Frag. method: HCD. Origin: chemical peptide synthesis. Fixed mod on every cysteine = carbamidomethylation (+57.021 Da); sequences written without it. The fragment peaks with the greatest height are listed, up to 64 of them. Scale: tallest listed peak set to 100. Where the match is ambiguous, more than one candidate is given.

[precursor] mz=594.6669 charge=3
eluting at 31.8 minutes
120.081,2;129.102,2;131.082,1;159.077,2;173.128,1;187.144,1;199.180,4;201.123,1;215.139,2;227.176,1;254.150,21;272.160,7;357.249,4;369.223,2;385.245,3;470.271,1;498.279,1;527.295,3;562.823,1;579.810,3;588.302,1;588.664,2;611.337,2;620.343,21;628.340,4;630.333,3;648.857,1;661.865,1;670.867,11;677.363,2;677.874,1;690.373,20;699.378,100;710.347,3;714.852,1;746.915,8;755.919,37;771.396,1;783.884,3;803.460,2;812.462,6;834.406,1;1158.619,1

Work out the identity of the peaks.
131.082 a2 | 159.077 b2 | 173.128 internal SL-28 | 187.144 internal LT-28 | 199.180 internal LI-28 | 201.123 internal SL | 215.139 internal LT | 227.176 internal LI | 254.150 b3-18 | 272.160 b3 | 357.249 a4 | 369.223 y3 | 385.245 b4 | 470.271 y4 | 527.295 y5 | 588.664 parent-18^3 | 611.337 y12-18^2 | 620.343 y12^2 | 628.340 y6 | 661.865 y13-18^2 | 670.867 y13^2 | 690.373 y14-18^2 | 699.378 y14^2 | 746.915 b16-18^2 | 755.919 b16^2 | 803.460 y16-18^2 | 812.462 y16^2

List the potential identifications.
ASLIGTPSRASLTGTPPR (prob. 99%)

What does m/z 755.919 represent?
The annotation at m/z 755.919 is b16^2, which stands for the first 16 residues (ASLIGTPSRASLTGTP), charge 2+.

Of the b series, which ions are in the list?
b2, b3, b4 and b16.